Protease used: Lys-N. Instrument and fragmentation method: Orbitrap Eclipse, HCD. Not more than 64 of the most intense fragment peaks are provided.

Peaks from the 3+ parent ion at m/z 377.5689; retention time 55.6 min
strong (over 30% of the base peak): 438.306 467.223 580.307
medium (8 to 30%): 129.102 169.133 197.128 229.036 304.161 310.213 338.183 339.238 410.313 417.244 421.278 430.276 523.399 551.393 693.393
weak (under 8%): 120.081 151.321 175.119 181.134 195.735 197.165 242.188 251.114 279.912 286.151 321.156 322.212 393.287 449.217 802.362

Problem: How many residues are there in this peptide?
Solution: It contains 9 residues.

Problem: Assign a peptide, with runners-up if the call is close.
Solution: KIPVIIERY
Match confidence: 99%

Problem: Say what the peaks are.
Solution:
mz,ion
338.183,y2
467.223,y3
580.307,y4
693.393,y5
242.188,b2
339.238,b3
438.306,b4
551.393,b5
321.156,y2-NH3
449.217,y3-H2O
322.212,b3-NH3
421.278,b4-NH3
410.313,a4
523.399,a5
169.133,PV-CO internal
197.128,PV internal
286.151,ER internal
310.213,IPV internal

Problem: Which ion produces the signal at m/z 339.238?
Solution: The peak at m/z 339.238 is the ion b3, which here means the first 3 residues (KIP), charge 1+.

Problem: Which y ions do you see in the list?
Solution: y2, y3, y4 and y5.

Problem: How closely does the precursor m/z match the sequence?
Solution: That is an error of -0.9 ppm, since the calculated m/z is 377.5693.

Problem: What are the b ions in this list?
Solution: b2, b3, b4 and b5.